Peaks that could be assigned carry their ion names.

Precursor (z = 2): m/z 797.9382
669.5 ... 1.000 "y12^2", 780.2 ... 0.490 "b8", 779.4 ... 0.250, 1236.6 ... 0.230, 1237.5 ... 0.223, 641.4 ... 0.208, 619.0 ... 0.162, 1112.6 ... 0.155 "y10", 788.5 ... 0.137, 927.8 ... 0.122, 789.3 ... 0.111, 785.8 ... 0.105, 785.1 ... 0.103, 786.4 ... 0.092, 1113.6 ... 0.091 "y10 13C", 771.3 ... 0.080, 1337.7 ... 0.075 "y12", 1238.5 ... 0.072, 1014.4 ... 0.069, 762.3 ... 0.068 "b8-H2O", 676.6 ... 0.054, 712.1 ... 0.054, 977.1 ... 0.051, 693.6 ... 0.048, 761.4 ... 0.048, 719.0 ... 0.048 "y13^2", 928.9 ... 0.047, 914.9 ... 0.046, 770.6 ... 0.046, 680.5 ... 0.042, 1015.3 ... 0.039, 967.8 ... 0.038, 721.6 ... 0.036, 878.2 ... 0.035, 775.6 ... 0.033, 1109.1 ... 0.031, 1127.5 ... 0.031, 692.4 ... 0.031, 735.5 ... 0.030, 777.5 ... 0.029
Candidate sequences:
- TGVPQPAELVEVVEK (90%)
Calculated mass: 1593.8614 Da
Intensity explained: 41%
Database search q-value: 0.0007
Protein match: Uncharacterized protein (CHLRE_03g182600v5, A8JH69)
Precursor neutral mass: 1593.862 Da
Residues the ladder does not order: T1-G2, P4-Q5, P6-E8, L9-K15

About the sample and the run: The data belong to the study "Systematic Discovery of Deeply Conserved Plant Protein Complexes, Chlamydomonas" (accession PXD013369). Origin (species): Chlamydomonas reinhardtii. Recorded for this sample: run type: fraction series; strain: UTEX 2337 (cell wall-less); material: whole cells; extract: nuclear extract (CelLytic PN kit); method: size exclusion fractionation (BioSep-SEC-s4000), Orbitrap Fusion; fraction: 14. The enzyme used for digestion was trypsin. Fragment tolerance: 0.5 m/z.